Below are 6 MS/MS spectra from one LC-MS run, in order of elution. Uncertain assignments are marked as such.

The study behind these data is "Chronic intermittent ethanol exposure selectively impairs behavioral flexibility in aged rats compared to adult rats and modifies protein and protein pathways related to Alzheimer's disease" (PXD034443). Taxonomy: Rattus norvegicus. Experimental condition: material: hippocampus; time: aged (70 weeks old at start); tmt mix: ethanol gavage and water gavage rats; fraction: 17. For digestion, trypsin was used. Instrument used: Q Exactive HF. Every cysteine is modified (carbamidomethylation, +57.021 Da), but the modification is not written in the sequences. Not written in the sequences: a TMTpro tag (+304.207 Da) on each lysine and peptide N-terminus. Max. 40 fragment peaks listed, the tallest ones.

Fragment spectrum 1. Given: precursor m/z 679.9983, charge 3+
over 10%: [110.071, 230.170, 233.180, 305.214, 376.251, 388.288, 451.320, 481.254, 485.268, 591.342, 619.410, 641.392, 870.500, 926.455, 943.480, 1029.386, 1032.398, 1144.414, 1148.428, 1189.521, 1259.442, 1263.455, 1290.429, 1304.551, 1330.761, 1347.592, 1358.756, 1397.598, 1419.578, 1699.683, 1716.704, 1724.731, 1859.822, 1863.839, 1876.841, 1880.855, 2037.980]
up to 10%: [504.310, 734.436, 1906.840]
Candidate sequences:
1) AQSPCFGDDDPAK plus a sodium ion in place of a proton (+21.982 Da), site not determined: 90%
Marked peaks: {"tag ion": 305.21, "b1+": 376.25, "y1+": 451.32, "b2+": 504.31, "b3+": 591.34, "y3+": 619.41, "y4+": 734.44, "b8+": 1189.52, "b9+": 1304.55, "b10+": 1419.58, "parent+": 2037.98}

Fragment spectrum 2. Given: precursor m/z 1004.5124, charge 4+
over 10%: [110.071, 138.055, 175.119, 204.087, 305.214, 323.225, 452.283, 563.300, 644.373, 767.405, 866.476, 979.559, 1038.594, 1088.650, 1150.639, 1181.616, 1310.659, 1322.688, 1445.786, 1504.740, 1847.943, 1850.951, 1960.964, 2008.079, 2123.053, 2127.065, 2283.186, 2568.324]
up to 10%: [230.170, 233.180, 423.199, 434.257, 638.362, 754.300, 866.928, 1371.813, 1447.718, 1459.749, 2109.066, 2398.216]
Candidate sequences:
1) TYEQIKVDENENCSSLGSPSEPPQTLDLVR via the M+1 peak: 60%
Marked peaks: {"y1+": 175.12, "tag ion": 305.21, "y9+": 1038.59, "b6+": 1371.81}

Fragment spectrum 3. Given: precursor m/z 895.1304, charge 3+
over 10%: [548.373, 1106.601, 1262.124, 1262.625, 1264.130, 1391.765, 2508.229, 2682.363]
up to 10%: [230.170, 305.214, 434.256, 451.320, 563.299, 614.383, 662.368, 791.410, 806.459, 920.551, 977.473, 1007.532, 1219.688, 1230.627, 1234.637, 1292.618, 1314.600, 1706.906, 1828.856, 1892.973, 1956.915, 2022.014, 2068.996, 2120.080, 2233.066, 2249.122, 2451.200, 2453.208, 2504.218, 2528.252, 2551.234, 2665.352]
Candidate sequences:
1) EEVEGESLDLCLQQLYK, carrying a sodium ion in place of a proton (+21.982 Da) at an undetermined site: 90%
Marked peaks: {"tag ion": 305.21, "b1+": 434.26, "y1+": 451.32, "b2+": 563.30, "y2+": 614.38, "b3+": 662.37, "b4+": 791.41, "b6+": 977.47, "b9+": 1314.60, "y11+": 1706.91, "b13+": 1828.86, "y13+": 1892.97, "b14+": 1956.92, "y14+": 2022.01, "b16+": 2233.07}

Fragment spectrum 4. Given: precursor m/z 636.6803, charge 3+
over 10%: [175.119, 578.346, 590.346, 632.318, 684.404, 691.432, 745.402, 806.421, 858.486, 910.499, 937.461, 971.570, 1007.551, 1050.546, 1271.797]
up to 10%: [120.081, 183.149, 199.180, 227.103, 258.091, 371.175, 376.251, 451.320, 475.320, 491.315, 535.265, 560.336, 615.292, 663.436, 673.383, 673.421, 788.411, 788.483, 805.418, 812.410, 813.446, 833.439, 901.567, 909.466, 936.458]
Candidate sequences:
1) AVDTDMIILPCLSR: 99%
Marked peaks: {"y1+": 175.12, "int. PC": 258.09, "int. LPC": 371.18, "b1+": 376.25, "b2+": 475.32, "y4+": 535.27, "b3+": 590.35, "y5-NH3+": 615.29, "y5+": 632.32, "b4-H2O+": 673.38, "y6+": 745.40, "b5-H2O+": 788.41, "b5+": 806.42, "y7+": 858.49, "a6+": 909.47, "b6+": 937.46, "y8+": 971.57, "b7+": 1050.55}

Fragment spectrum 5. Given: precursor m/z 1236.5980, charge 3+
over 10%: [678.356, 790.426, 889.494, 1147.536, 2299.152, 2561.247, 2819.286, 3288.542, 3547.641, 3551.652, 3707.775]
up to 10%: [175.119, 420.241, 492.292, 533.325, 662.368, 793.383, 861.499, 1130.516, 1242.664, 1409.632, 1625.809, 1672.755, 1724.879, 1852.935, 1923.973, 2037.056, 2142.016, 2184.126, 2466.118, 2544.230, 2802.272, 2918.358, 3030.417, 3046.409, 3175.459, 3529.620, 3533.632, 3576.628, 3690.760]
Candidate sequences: no reliable match

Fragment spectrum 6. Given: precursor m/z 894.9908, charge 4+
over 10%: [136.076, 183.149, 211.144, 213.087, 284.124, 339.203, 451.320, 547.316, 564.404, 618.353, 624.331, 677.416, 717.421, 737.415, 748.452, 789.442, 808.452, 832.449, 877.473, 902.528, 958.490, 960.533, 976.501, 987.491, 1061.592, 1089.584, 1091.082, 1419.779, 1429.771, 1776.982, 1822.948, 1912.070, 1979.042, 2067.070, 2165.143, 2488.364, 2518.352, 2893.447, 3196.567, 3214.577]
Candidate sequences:
1) GGQAVDSGIPLLSVSDPFIPLQVPDAPEK with a sodium ion in place of a proton (+21.982 Da); the site is not settled: 90%
Marked peaks: {"int. IP-CO": 183.15, "int. IP": 211.14, "int. PD": 213.09, "int. PDA": 284.12, "int. PLQ": 339.20, "y1+": 451.32, "b3+": 547.32, "b4+": 618.35, "y3+": 677.42, "b5+": 717.42, "y4+": 748.45, "b6+": 832.45, "b8-H2O+": 958.49, "y6+": 960.53, "b8+": 976.50, "a9+": 1061.59, "b9+": 1089.58, "b16+": 1822.95, "y15+": 1979.04, "b18+": 2067.07, "y17+": 2165.14, "y20+": 2488.36, "b22+": 2518.35}